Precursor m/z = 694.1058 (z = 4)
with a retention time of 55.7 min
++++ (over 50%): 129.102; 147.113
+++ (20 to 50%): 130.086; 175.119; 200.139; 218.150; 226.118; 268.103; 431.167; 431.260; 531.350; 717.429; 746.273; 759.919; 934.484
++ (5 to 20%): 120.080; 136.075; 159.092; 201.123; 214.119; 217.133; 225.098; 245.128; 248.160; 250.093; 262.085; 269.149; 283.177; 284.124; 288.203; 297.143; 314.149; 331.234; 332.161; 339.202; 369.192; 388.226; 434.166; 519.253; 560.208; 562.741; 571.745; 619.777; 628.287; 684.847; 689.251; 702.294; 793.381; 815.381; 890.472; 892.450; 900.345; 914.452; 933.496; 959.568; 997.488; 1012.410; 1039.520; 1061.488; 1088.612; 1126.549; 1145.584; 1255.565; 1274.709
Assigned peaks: y_1 (147.11), y_2 (218.15), y_3 (331.23), y_5 (531.35), y_6 (717.43), y_8 (959.57), y_9 (1088.61), y_11 (1274.71), y_13++ (759.92), b_2 (268.10), b_3 (431.17), b_4 (560.21), b_5 (689.25), b_6 (746.27), b_8 (900.35), b_10++ (571.75), b_11 (1255.57), b_11++ (628.29), y_1-H2O (129.10), y_1-NH3 (130.09), y_2-H2O (200.14), y_2-NH3 (201.12), b_2-H2O (250.09), b_10-H2O++ (562.74), b_11-NH3++ (619.78), internal PF-CO (217.13), internal PF (245.13), internal PGK (283.18), internal EGP (284.12), internal PFS-H2O (314.15), internal PFS (332.16), immonium F (120.08), immonium Y (136.08), immonium W (159.09)
Proposed peptide: [Carbamyl]-SHYEEGPGKNLPFSVENKWSLLAK
Probability correct: 0.99
Theoretical neutral mass: 2772.3871 Da; Mass error: +2.5 ppm; Share of listed intensity explained: 66%; From protein: Cytochrome c oxidase subunit 7C, mitochondrial (COX7C, P15954)

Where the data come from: The sample was obtained from Homo sapiens. Conditions of this sample: clinical group: histologically normal; time: adult; material: natural killer cells; extract: basic reversed-phase peptide fractionation; method: basic reversed-phase fractionation, LTQ Orbitrap Elite; fraction: 25. Enzyme used for proteolysis: trypsin. Fragmentation = HCD.